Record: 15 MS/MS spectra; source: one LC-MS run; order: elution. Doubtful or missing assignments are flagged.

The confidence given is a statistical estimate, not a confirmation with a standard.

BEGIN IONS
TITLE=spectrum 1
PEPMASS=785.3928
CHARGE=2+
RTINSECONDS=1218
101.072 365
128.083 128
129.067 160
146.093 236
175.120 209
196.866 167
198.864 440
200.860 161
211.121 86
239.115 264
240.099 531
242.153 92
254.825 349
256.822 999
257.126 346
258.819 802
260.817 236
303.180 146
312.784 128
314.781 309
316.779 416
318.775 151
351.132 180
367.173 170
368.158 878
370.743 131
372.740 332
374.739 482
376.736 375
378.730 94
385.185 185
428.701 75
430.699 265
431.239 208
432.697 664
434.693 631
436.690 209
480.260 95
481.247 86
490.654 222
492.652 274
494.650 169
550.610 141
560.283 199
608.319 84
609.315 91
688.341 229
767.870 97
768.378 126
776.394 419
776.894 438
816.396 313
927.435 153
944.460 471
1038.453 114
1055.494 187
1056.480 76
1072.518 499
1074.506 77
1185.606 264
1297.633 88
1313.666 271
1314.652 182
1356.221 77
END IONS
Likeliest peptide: QQQLQQQQEQQR - 0.99
Modifications: none
Explained intensity: 41%
Bonds covered: 10 of 11
From protein: Sla2p (SLA2, A0A1D8PRF5)
Protein's organism: Candida albicans
Marked peaks: 101.072 a1; 175.120 y1; 239.115 b2-H2O; 240.099 b2-NH3; 257.126 b2; 303.180 y2; 367.173 b3-H2O; 368.158 b3-NH3; 385.185 b3; 431.239 y3; 480.260 b4-H2O; 481.247 b4-NH3; 560.283 y4; 608.319 b5-H2O; 688.341 y5; 776.394 p-H2O^2; 776.894 p-H2O^2 M+1; 816.396 y6; 927.435 y7-NH3; 944.460 y7; 1055.494 y8-NH3; 1072.518 y8; 1185.606 y9; 1313.666 y10

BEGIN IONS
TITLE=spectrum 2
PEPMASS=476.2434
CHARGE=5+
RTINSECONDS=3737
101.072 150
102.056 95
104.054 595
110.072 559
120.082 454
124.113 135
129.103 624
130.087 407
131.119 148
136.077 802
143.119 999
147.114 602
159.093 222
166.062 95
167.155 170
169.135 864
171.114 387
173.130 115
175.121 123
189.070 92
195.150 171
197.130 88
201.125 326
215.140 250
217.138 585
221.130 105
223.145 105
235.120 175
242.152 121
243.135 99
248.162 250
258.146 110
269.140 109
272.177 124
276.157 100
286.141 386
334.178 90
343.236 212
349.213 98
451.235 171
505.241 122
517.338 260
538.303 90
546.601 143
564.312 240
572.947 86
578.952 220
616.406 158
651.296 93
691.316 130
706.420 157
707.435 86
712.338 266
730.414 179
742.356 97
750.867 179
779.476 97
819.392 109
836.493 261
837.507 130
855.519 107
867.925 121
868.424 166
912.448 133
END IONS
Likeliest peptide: IMGLDLPHGGHLSHGYQTNTTK - 0.90
Modifications: none
Explained intensity: 42%
Bonds covered: 7 of 21
From protein: Serine hydroxymethyltransferase (SHM1, A0A1D8PRB3)
Protein's organism: Candida albicans
Marked peaks: 101.072 Imm-Q; 104.054 Imm-M; 110.072 Imm-H; 129.103 y1-H2O; 130.087 y1-NH3; 136.077 Imm-Y; 147.114 y1; 217.138 a2; 248.162 y2; 286.141 int(GLD); 349.213 y3; 546.601 y15^3; 578.952 y16^3; 742.356 y14-NH3^2; 750.867 y14^2; 819.392 y15^2; 867.925 y16^2; 868.424 y16^2 M+1; 912.448 y8

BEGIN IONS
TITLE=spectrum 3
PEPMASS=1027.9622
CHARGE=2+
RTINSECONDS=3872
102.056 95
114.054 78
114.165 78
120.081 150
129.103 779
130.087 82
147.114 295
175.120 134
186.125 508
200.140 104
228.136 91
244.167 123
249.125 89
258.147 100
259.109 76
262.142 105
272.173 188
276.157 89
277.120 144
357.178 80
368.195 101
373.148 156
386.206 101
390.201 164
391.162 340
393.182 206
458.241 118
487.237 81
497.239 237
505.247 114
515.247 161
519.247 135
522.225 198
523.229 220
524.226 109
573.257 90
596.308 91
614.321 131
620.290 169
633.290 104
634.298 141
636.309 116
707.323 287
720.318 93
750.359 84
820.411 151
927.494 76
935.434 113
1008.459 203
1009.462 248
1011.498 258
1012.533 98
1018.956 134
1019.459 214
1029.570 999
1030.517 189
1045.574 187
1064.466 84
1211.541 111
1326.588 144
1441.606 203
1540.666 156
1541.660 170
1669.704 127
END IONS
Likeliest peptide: EAGKEVDDFEDLSTENEK - 0.99
Modifications: none
Explained intensity: 44%
Bonds covered: 14 of 17
From protein: Aspartate--tRNA ligase, cytoplasmic (DPS1-1, Q59UF7)
Protein's organism: Candida albicans
Marked peaks: 102.056 a1; 120.081 Imm-F; 129.103 y1-H2O; 130.087 y1-NH3; 147.114 y1; 258.147 y2-H2O; 276.157 y2; 368.195 b4-H2O; 386.206 b4; 390.201 y3; 497.239 b5-H2O; 515.247 b5; 519.247 y4; 524.226 y9-NH3^2; 596.308 b6-H2O; 614.321 b6; 620.290 y5; 707.323 y6; 820.411 y7; 935.434 y8; 1018.956 p-H2O^2; 1019.459 p-NH3^2; 1064.466 y9; 1211.541 y10; 1326.588 y11; 1441.606 y12; 1540.666 y13; 1541.660 y13 M+1; 1669.704 y14

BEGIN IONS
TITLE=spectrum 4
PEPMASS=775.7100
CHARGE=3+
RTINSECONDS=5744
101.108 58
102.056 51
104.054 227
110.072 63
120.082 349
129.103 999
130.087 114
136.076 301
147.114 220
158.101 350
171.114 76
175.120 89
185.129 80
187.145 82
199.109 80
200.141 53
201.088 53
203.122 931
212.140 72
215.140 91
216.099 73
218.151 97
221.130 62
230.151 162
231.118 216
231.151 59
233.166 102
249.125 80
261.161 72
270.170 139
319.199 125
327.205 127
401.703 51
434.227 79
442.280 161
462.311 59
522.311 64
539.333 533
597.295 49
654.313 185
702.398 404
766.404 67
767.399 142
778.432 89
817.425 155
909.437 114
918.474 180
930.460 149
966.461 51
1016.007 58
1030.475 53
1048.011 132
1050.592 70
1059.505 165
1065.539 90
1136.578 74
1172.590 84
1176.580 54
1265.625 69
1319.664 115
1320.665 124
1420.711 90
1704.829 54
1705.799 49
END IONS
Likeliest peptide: MVPTKPM[+15.9949]C[+57.0215]VEAFTDYPPLGR - 0.98
Modifications: oxidation on M7 and carbamidomethylation on C8
Explained intensity: 50%
Bonds covered: 10 of 19
From protein: Elongation factor 1-alpha 1 (TEF1, P0CY35)
Protein's organism: Candida albicans
Marked peaks: 101.108 Imm-K; 102.056 Imm-E; 104.054 Imm-M; 120.082 Imm-F; 136.076 Imm-Y; 171.114 int(LG); 175.120 y1; 199.109 int(PT); 201.088 int(EA); 203.122 a2; 221.130 int(FT-CO); 231.118 b2; 249.125 int(FT); 270.170 y5^2; 327.205 int(PTK); 442.280 y4; 522.311 y5-NH3; 539.333 y5; 702.398 y6; 817.425 y7; 918.474 y8; 1016.007 y18-CH4SO^2; 1048.011 y18^2; 1065.539 y9; 1136.578 y10; 1265.625 y11
Likely interfering peptide: KTFIEYLGYDTAK (2+), giving 147.114 y1; 218.151 y2; 230.151 b2; 319.199 y3; 434.227 y4; 597.295 y5; 654.313 y6; 767.399 y7; 930.460 y8; 1059.505 y9; 1172.590 y10; 1319.664 y11; 1420.711 y12

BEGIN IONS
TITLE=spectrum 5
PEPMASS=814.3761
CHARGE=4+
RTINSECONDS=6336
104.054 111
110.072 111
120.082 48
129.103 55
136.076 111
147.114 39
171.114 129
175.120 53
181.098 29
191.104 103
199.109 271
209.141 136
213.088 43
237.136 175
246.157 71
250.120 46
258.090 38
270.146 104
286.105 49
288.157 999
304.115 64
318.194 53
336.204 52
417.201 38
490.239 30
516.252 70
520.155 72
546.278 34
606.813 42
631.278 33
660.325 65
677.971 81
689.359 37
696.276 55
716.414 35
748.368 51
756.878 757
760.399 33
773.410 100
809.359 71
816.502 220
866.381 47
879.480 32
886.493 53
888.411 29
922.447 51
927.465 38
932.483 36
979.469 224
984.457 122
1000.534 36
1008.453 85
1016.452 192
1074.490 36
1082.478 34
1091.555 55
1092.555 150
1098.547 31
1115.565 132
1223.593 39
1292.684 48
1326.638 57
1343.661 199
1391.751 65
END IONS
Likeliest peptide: GEGHWEILGIMPC[+57.0215]M[+15.9949]DPPRDDTAATVNEAR - 0.85
Modifications: carbamidomethylation on C13 and oxidation on M14
Explained intensity: 36%
Bonds covered: 12 of 28
From protein: Plasma membrane ATPase 1 (PMA1, P28877)
Protein's organism: Candida albicans
Marked peaks: 104.054 Imm-M; 110.072 Imm-H; 175.120 y1; 246.157 y2; 490.239 b9^2; 520.155 int(PC[+57.0215]M[+15.9949]D); 677.971 y18^3; 689.359 y6; 696.276 b6; 748.368 y14-NH3^2; 756.878 y14^2; 760.399 y7; 809.359 b7; 922.447 b8; 932.483 y9; 979.469 b9; 984.457 y18-CH4SO^2; 1016.452 y18^2; 1092.555 b10; 1223.593 b11

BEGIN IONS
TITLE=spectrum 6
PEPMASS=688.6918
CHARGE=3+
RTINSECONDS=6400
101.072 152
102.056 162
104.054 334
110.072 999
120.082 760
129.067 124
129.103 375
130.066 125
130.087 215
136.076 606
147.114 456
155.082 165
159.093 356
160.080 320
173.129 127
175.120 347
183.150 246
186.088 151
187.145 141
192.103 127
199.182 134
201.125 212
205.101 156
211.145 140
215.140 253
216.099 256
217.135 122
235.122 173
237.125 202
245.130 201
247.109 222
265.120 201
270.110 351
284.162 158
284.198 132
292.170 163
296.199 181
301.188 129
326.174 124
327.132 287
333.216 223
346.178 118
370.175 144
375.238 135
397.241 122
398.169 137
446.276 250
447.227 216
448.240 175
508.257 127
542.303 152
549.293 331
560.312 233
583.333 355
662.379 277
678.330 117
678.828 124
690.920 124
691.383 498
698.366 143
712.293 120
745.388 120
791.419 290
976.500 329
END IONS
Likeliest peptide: YTVTLIPGDGAGQEITDSVK - 0.90
Modifications: none
Explained intensity: 40%
Bonds covered: 8 of 19
From protein: Isocitrate dehydrogenase [NAD] subunit 1, mitochondrial (IDH1, A0A1D8PEM5)
Protein's organism: Candida albicans
Marked peaks: 101.072 Imm-Q; 102.056 Imm-E; 129.103 y1-H2O; 130.087 y1-NH3; 136.076 Imm-Y; 147.114 y1; 186.088 int(GAG); 237.125 a2; 247.109 b2-H2O; 265.120 b2; 270.110 int(PGD); 327.132 int(PGDG); 333.216 y3; 346.178 b3-H2O; 398.169 int(PGDGA); 447.227 b4-H2O; 448.240 y4; 549.293 y5; 560.312 b5-H2O; 662.379 y6; 678.330 y14-H2O^2; 678.828 y14-NH3^2; 791.419 y7; 976.500 y9

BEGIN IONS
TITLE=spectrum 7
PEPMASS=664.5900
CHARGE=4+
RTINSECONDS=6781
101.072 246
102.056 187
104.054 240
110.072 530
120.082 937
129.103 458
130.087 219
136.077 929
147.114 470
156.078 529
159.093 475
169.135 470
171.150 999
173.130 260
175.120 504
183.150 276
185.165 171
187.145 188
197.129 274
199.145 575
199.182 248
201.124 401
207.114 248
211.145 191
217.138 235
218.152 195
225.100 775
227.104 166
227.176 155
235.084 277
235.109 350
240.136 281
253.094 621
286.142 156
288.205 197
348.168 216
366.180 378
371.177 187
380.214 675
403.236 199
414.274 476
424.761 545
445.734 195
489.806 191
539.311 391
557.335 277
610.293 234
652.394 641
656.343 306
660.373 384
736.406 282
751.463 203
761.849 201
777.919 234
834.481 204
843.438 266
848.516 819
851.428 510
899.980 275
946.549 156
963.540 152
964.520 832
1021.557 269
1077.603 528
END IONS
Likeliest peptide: DGLPPIVTHNMVDDSTDPVLNHIR - 0.90
Modifications: none
Explained intensity: 19%
Bonds covered: 8 of 23
From protein: Glycogen [starch] synthase (GSY1, Q5A850)
Protein's organism: Candida albicans
Marked peaks: 104.054 Imm-M; 110.072 Imm-H; 175.120 y1; 286.142 b3; 288.205 y2; 424.761 y7^2; 539.311 y4; 652.394 y5; 751.463 y6; 848.516 y7; 963.540 y8

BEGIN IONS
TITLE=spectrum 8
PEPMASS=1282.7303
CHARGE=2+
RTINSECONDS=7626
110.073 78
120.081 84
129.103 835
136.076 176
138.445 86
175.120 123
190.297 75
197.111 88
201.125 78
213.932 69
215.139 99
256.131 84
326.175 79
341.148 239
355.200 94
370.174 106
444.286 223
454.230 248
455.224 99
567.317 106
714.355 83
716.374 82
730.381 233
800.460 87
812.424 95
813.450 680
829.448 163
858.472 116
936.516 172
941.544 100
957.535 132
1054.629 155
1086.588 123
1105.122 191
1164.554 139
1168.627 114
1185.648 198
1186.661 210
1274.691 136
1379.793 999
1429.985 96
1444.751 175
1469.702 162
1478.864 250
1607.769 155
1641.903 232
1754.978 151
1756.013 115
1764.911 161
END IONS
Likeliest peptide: DIKPENLLYVPIDLKPSANPISK - 0.90
Modifications: none
Explained intensity: 61%
Bonds covered: 6 of 22
From protein: non-specific serine/threonine protein kinase (RCK2, A0A1D8PI07)
Protein's organism: Candida albicans
Marked peaks: 129.103 y1-H2O; 136.076 Imm-Y; 201.125 a2; 256.131 int(PSA); 326.175 int(PID); 341.148 int(PEN); 355.200 int(KPE); 370.174 int(PSAN); 444.286 y4; 454.230 int(PENL); 567.317 int(PENLL); 730.381 int(PENLLY); 813.450 y8; 941.544 y9; 1054.629 y10; 1086.588 b9; 1168.627 b10-NH3; 1185.648 b10; 1186.661 b10 M+1; 1379.793 y13; 1478.864 y14

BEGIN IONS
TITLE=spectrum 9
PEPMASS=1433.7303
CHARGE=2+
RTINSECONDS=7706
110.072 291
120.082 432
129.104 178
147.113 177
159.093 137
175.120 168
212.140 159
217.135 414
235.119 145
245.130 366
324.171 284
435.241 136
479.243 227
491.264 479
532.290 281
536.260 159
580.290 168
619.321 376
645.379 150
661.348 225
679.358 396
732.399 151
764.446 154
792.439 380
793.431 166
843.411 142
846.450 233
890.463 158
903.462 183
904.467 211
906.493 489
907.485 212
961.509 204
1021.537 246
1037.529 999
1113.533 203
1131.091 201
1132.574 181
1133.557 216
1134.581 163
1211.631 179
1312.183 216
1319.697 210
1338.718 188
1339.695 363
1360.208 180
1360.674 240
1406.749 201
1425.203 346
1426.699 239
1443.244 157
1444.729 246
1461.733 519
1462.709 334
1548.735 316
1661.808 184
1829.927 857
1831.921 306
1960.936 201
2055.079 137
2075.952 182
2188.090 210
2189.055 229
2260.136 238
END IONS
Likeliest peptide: FPPHTVINMPALSPTMTQGNIQSWAK - 0.99
Modifications: none
Explained intensity: 64%
Bonds covered: 19 of 25
From protein: Acetyltransferase component of pyruvate dehydrogenase complex (LAT1, Q5AGX8)
Protein's organism: Candida albicans
Marked peaks: 110.072 Imm-H; 120.082 Imm-F; 129.104 y1-H2O; 147.113 y1; 159.093 Imm-W; 217.135 a2; 235.119 int(PH); 245.130 b2; 324.171 b3-H2O; 479.243 b4; 491.264 y4; 532.290 int(PPHTV); 580.290 b5; 619.321 y5; 661.348 b6-H2O; 679.358 b6; 732.399 y6; 764.446 a7; 792.439 b7; 846.450 y7; 903.462 y8; 904.467 y8 M+1; 906.493 b8; 1037.529 b9; 1132.574 y10; 1134.581 b10; 1360.208 y25^2; 1360.674 b25^2; 1425.203 p-NH3^2; 1461.733 y13; 1548.735 y14; 1661.808 y15; 1829.927 y17; 1960.936 y18; 2188.090 y20

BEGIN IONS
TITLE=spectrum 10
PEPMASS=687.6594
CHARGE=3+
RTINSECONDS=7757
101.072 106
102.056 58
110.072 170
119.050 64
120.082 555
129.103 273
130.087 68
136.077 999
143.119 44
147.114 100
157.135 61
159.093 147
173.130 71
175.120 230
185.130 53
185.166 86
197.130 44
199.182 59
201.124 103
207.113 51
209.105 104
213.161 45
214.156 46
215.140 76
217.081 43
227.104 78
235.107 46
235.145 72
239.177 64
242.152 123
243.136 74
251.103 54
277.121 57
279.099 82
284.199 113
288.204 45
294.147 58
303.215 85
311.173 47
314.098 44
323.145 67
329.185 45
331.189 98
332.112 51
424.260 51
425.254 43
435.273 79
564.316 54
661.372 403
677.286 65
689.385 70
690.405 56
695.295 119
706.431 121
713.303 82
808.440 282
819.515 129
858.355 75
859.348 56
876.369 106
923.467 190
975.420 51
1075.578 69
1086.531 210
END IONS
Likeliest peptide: AHNMGTTYVYDFPELFR - 0.99
Modifications: none
Explained intensity: 59%
Bonds covered: 11 of 16
From protein: Acetyl-CoA carboxylase (ACC1, A0A1D8PRR7)
Protein's organism: Candida albicans
Marked peaks: 102.056 Imm-E; 110.072 Imm-H; 120.082 Imm-F; 136.077 Imm-Y; 175.120 y1; 209.105 b2; 215.140 int(EL-CO); 227.104 int(PE); 243.136 int(EL); 251.103 int(YD-CO); 279.099 int(YD); 323.145 b3; 331.189 y5^2; 435.273 y3; 564.316 y4; 661.372 y5; 695.295 b7-H2O; 713.303 b7; 808.440 y6; 858.355 b8-H2O; 859.348 b8-NH3; 876.369 b8; 923.467 y7; 1086.531 y8

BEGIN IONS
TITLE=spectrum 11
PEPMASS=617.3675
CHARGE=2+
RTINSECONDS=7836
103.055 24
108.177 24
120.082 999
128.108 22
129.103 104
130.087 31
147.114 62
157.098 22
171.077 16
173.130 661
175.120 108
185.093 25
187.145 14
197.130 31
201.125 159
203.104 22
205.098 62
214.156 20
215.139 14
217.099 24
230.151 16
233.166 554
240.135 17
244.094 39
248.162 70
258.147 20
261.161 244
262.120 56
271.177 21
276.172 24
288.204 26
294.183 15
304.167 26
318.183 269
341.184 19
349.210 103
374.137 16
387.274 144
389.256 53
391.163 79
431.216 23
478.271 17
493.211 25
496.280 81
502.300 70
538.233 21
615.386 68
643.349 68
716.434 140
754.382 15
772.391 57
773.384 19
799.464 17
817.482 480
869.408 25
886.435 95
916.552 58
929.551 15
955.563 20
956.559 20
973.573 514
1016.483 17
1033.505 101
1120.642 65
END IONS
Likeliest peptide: LFGVTTLDVLR - 0.98
Modifications: none
Explained intensity: 67%
Bonds covered: 10 of 10
From protein: Malate dehydrogenase (MDH1-1, Q5AMP4)
Protein's organism: Candida albicans
Marked peaks: 120.082 Imm-F; 129.103 int(GV-CO); 157.098 int(GV); 175.120 y1; 185.093 int(TT-H2O); 187.145 int(TL-CO); 197.130 int(TL-H2O); 203.104 int(TT); 205.098 int(FG); 215.139 int(TL); 233.166 a2; 240.135 int(GVT-H2O); 258.147 int(GVT); 261.161 b2; 271.177 y2-NH3; 288.204 y2; 304.167 int(FGV); 318.183 b3; 387.274 y3; 431.216 int(TTLD); 502.300 y4; 615.386 y5; 716.434 y6; 799.464 y7-H2O; 817.482 y7; 916.552 y8; 955.563 y9-H2O; 956.559 y9-H2O M+1; 973.573 y9; 1120.642 y10
Likely interfering peptide: SLFNEFFTTK (2+), giving 147.114 y1; 201.125 b2; 248.162 y2; 349.210 y3; 496.280 y4; 643.349 y5; 772.391 y6; 886.435 y7; 1033.505 y8

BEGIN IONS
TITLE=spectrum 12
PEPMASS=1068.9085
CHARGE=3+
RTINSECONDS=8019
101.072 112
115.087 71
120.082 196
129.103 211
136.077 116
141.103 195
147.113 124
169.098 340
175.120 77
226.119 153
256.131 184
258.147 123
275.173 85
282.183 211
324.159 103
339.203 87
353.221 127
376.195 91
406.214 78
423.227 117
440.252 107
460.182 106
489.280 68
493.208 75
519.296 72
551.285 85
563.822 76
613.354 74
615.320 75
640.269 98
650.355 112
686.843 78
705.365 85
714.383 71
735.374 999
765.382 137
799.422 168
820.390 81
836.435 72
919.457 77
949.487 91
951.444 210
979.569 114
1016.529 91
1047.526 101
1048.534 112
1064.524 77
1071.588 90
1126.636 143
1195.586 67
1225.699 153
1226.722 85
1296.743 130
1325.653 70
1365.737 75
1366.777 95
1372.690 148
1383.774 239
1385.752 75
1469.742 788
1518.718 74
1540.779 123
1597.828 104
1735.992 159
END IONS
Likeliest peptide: KLVGNPQLEFVASPALAPPEVQVDADLMQK - 0.99
Modifications: none
Explained intensity: 73%
Bonds covered: 16 of 29
From protein: GTP-binding nuclear protein (GSP1, Q59P43)
Protein's organism: Candida albicans
Marked peaks: 101.072 Imm-Q; 120.082 Imm-F; 129.103 y1-H2O; 141.103 int(PA-CO); 147.113 y1; 169.098 int(PA); 226.119 int(PQ); 256.131 int(ASP); 258.147 y2-NH3; 275.173 y2; 282.183 int(PAL); 324.159 int(PPE); 339.203 int(PQL); 353.221 int(PALA); 406.214 y3; 423.227 int(PPEV); 519.296 y4; 551.285 int(PPEVQ); 563.822 b10^2; 613.354 b11^2; 615.320 int(PQLEF); 650.355 int(PPEVQV); 686.843 y12^2; 705.365 y6; 714.383 int(PQLEFV); 735.374 y13^2; 820.390 y7; 919.457 y8; 979.569 b9; 1047.526 y9; 1048.534 y9 M+1; 1126.636 b10; 1225.699 b11; 1296.743 b12; 1372.690 y12; 1383.774 b13; 1469.742 y13; 1540.779 y14; 1735.992 b17

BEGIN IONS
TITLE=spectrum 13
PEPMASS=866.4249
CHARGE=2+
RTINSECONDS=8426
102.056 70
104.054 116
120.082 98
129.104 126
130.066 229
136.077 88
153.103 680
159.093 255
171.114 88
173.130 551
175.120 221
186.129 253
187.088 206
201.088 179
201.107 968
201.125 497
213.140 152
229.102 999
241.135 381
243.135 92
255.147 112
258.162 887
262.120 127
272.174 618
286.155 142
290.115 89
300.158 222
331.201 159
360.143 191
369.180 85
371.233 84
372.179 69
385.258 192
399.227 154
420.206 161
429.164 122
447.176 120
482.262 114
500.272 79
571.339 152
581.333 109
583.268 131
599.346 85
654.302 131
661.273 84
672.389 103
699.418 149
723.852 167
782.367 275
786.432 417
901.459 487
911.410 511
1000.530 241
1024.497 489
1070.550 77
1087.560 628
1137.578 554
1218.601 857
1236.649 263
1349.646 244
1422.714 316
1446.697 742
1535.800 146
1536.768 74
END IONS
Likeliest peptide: WVPMMSVDNTWLPR - 0.99
Modifications: none
Explained intensity: 40%
Bonds covered: 12 of 13
From protein: Elongation factor 3 (CEF3, P25997)
Protein's organism: Candida albicans
Marked peaks: 104.054 Imm-M; 159.093 Imm-W; 175.120 y1; 255.147 y2-NH3; 258.162 a2; 272.174 y2; 286.155 b2; 360.143 int(PMM); 385.258 y3; 447.176 int(PMMS); 571.339 y4; 661.273 int(PMMSVD); 672.389 y5; 723.852 y12^2; 786.432 y6; 901.459 y7; 1000.530 y8; 1087.560 y9; 1218.601 y10; 1349.646 y11; 1446.697 y12

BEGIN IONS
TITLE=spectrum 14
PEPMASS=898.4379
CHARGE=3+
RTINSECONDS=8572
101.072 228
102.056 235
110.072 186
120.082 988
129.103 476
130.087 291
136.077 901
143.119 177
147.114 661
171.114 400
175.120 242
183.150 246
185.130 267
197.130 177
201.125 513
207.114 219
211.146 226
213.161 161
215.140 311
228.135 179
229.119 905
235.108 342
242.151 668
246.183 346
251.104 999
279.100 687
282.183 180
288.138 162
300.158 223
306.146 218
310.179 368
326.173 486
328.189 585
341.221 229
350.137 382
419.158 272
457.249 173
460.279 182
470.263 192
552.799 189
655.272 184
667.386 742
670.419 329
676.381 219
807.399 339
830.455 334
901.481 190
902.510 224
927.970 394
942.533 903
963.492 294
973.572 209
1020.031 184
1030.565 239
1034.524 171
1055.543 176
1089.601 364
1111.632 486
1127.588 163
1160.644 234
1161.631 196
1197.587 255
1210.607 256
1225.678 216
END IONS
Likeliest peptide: DYASFALAGAIGC[+57.0215]GATHGAMTPIDVVK - 0.90
Modifications: carbamidomethylation on C13
Explained intensity: 46%
Bonds covered: 13 of 26
From protein: Mitochondrial thiamine pyrophosphate carrier 1 (MIR1, Q5AP79)
Protein's organism: Candida albicans
Marked peaks: 110.072 Imm-H; 120.082 Imm-F; 129.103 y1-H2O; 130.087 y1-NH3; 136.077 Imm-Y; 147.114 y1; 242.151 int(LAG); 246.183 y2; 251.104 a2; 279.100 b2; 288.138 int(ASF-H2O); 306.146 int(ASF); 326.173 int(PID); 350.137 b3; 419.158 b4-H2O; 460.279 y4; 655.272 b6; 670.419 y6; 807.399 y16^2; 902.510 y8; 927.970 y19^2; 963.492 y20^2; 1020.031 y21^2; 1030.565 y10; 1055.543 y22^2
Likely interfering peptide: EVVLQNPLAYPIFYK (2+), giving 229.119 b2; 310.179 y2; 328.189 b3; 457.249 y3; 667.386 y5; 830.455 y6; 1111.632 y9

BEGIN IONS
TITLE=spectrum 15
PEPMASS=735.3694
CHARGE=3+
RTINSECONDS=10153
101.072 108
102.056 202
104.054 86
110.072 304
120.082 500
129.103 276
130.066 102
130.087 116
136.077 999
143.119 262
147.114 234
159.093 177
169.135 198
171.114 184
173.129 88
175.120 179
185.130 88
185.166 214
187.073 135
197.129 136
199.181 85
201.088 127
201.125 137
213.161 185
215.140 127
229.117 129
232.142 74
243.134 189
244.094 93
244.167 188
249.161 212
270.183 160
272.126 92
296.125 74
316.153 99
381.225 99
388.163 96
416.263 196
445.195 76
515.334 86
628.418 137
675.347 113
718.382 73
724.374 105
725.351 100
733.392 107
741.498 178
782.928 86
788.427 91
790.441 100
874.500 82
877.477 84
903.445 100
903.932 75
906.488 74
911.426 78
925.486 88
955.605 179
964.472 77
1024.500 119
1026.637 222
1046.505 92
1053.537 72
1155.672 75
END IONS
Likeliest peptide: ILDHMIETGAEYIMELTPK - 0.55
Marked peaks: 102.056 Imm-E; 104.054 Imm-M; 110.072 Imm-H; 129.103 y1-H2O; 130.087 y1-NH3; 136.077 Imm-Y; 147.114 y1; 199.181 a2; 244.167 y2; 718.382 y6

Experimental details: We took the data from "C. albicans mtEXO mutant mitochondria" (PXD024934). Sample: Candida albicans. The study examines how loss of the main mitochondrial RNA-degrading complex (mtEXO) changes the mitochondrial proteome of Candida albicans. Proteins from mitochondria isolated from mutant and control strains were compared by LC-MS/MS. Recorded for this sample: material: isolated mitochondria; extract: FASP trypsin digest. Protease: trypsin. Mass spectrometer: LTQ Orbitrap Elite. Fragmentation method: HCD.